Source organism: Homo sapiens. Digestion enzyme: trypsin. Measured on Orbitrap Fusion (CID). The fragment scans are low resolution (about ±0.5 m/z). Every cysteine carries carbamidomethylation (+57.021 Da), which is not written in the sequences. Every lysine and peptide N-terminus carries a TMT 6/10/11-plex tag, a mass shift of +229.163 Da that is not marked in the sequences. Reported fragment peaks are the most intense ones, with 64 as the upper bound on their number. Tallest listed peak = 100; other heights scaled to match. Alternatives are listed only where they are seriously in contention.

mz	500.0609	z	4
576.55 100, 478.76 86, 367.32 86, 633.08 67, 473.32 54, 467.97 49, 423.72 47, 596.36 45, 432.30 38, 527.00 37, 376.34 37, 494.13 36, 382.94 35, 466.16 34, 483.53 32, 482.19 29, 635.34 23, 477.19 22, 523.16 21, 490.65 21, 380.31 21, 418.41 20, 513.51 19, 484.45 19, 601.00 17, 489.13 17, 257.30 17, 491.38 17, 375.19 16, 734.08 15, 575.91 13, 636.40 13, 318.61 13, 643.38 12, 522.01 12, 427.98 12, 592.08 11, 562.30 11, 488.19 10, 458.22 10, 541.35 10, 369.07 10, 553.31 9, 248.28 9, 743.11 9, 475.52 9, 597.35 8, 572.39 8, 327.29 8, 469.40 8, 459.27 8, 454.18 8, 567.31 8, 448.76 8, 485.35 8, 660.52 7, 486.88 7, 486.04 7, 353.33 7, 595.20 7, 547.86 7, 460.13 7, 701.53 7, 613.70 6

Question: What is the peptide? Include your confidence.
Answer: GPVLHIVVVGFHHK
Confidence in the match: 99%

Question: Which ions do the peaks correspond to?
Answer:
ion	m/z
y8²⁺	576.55
b5²⁺	367.32
y9²⁺	633.08
b7²⁺	473.32
b4	596.36
y7²⁺	527.00
y1	376.34
b3	483.53
b8²⁺	523.16
y2	513.51
b10²⁺	601.00
b12²⁺	743.11
b4 13C	597.35
b9²⁺	572.39
y10²⁺	701.53

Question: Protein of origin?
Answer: Late secretory pathway protein AVL9 homolog (AVL9, Q8NBF6), residues 14 to 27.

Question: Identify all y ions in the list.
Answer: y1, y2, y7, y8, y9 and y10.

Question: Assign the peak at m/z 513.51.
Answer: m/z 513.51 is assigned as y2, that is, the last 2 residues (HK), charge 1+.